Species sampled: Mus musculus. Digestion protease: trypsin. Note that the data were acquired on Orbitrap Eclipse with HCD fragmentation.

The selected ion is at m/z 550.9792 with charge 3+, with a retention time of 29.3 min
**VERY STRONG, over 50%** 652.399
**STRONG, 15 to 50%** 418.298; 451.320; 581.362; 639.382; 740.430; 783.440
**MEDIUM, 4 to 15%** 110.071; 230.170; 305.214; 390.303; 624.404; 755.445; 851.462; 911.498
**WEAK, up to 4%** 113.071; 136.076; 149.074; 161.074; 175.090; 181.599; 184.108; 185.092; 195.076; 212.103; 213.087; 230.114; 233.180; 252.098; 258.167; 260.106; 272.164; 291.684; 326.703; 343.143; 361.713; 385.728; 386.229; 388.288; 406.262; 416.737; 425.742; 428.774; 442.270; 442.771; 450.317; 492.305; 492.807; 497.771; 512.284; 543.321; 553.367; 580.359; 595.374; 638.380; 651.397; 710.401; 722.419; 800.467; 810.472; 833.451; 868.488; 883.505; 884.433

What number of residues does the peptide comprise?
Number of residues: 9.

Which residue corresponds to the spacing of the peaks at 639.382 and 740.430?
Here the gap is 101.048, a match for threonine (T) with its residue mass of 101.048.

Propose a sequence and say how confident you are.
[TMTpro]-LYAMQTGMK[TMTpro] [very high]

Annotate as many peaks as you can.
451.320 is y1 | 291.684 is y2^2 | 639.382 is y3 | 740.430 is y4 | 868.488 is y5 | 418.298 is b1 | 581.362 is b2 | 652.399 is b3 | 783.440 is b4 | 911.498 is b5 | 722.419 is y4-18 | 361.713 is y4-18^2 | 851.462 is y5-17 | 425.742 is y5-18^2 | 390.303 is a1 | 553.367 is a2 | 624.404 is a3 | 755.445 is a4 | 883.505 is a5 | 212.103 is internal QT-18 | 230.114 is internal QT | 260.106 is internal MQ | 136.076 is imm. Y | 305.214 is whole tag

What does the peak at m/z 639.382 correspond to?
Ion y3 is the peak at m/z 639.382: the last 3 residues (GMK), charge 1+.

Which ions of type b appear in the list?
b1, b2, b3, b4 and b5.

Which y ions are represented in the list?
y1, y2, y3, y4 and y5.